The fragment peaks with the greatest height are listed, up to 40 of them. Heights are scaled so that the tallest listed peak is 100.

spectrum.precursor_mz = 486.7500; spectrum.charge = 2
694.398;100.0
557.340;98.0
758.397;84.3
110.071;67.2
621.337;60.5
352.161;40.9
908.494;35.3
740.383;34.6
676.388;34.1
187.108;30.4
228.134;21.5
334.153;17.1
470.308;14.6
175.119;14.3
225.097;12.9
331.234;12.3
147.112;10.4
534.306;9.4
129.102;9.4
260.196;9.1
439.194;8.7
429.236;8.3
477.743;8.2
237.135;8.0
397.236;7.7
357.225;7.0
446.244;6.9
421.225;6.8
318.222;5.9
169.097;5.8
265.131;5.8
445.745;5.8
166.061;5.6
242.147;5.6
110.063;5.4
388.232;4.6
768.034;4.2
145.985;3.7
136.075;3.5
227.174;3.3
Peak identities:
y6-64 694.398
y5-64 557.340
y6 758.397
imm. H 110.071
y5 621.337
b3 352.161
y6-18 740.383
a2 187.108
b3-18 334.153
y4-64 470.308
y1 175.119
internal HS 225.097
y4 534.306
b4 439.194
y7^2+ 429.236
precursor-18^2+ 477.743
internal VH 237.135
y7-64^2+ 397.236
y3-64 357.225
y3 421.225
Best candidate: DVHSLVM[+15.9949]R [confident]
Modified residues: oxidation on M7; Calculated monoisotopic mass: 971.4859 Da; Error: -0.4 ppm; Intensity explained: 76%; Bonds covered: 6 of 7; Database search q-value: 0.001; Residues whose order the peaks leave open: V6-M7

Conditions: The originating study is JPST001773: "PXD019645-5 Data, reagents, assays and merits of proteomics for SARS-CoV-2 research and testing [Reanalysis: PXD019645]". Deep-scale proteomes of cell line models used in SARS-CoV-2 research (Calu-3, Caco-2, ACE2-transfected A549, Vero E6) and proteome changes upon viral infection of Vero E6 cells, reanalysed here. The protease here was trypsin. Data acquired on Orbitrap Fusion Lumos.